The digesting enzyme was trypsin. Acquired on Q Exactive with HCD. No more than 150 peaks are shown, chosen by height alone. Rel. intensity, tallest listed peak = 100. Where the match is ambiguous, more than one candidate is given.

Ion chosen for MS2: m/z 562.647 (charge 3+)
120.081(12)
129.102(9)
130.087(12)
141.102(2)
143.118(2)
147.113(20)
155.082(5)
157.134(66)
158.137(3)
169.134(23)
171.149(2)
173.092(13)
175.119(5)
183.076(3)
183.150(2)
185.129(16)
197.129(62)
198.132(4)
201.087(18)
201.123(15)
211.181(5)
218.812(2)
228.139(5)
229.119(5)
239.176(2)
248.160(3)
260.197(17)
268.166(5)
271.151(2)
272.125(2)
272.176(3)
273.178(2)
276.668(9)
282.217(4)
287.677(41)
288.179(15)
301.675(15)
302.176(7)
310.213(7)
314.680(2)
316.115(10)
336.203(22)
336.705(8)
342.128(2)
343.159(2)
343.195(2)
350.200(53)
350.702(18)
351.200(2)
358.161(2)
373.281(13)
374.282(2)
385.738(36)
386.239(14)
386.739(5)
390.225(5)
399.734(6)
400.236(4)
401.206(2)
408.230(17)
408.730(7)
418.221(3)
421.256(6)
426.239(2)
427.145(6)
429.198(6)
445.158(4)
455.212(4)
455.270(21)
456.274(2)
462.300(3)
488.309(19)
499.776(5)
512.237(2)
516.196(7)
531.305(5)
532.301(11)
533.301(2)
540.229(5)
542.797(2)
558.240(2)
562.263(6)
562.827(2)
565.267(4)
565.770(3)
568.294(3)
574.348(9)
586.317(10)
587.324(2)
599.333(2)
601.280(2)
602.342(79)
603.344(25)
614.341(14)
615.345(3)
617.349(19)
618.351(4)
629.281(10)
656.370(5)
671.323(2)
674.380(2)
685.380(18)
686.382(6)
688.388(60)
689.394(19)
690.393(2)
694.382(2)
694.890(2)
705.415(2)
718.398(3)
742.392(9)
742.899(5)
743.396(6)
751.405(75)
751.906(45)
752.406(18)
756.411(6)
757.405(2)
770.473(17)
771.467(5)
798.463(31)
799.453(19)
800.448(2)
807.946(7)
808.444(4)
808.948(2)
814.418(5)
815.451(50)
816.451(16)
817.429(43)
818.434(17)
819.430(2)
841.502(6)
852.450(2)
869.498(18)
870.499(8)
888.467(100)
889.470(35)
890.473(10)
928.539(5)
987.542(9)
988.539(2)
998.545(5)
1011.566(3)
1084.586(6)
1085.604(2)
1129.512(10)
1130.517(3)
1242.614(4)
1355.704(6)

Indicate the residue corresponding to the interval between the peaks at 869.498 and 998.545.
The peaks are 129.047 apart, matching glutamate (E) with residue mass 129.043.

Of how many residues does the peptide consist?
15 amino acid residues.

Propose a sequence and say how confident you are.
AINRFPVAEAEDLLK, probability 99%

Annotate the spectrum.
imm(F) = 120.081, y1-H2O = 129.102, y1-NH3 = 130.087, y1 = 147.113, a2 = 157.134, a2 13C = 158.137, internal PV-CO = 169.134, internal AE-CO = 173.092, internal AE-H2O = 183.076, b2 = 185.129, internal PV = 197.129, internal PV 13C = 198.132, internal AE = 201.087, internal DL-CO = 201.123, b4^2 = 228.139, internal DL = 229.119, y2 = 260.197, internal PVA = 268.166, internal NR = 271.151, internal AEA = 272.125, b5^2 = 301.675, b5^2 13C = 302.176, internal AED = 316.115, b6^2 = 350.200, b6^2 13C = 350.702, internal EDL = 358.161, y3 = 373.281, y3 13C = 374.282, b7^2 = 399.734, b7^2 13C = 400.236, internal NRF = 418.221, internal AEDL = 429.198, internal EAED = 445.158, b4 = 455.270, b4 13C = 456.274, y4 = 488.309, b9^2 = 499.776, internal INRF = 531.305, y10^2 = 542.797, a5 = 574.348, b5 = 602.342, b5 13C = 603.344, y5 = 617.349, y5 13C = 618.351, y12-H2O^2 = 685.380, y6 = 688.388, y6 13C = 689.394, y6 13C2 = 690.393, y12^2 = 694.382, y12^2 13C = 694.890, y13-H2O^2 = 742.392, y13-H2O^2 13C = 742.899, y13-H2O^2 13C2 = 743.396, y13^2 = 751.405, y13^2 13C = 751.906, y13^2 13C2 = 752.406, b7 = 798.463, y14^2 = 807.946, y14^2 13C = 808.444, y14^2 13C2 = 808.948, y7 = 817.429, y7 13C = 818.434, y7 13C2 = 819.430, a8 = 841.502, b8 = 869.498, b8 13C = 870.499, y8 = 888.467, y8 13C = 889.470, y8 13C2 = 890.473, y9 = 987.542, y9 13C = 988.539, b9 = 998.545, y10 = 1084.586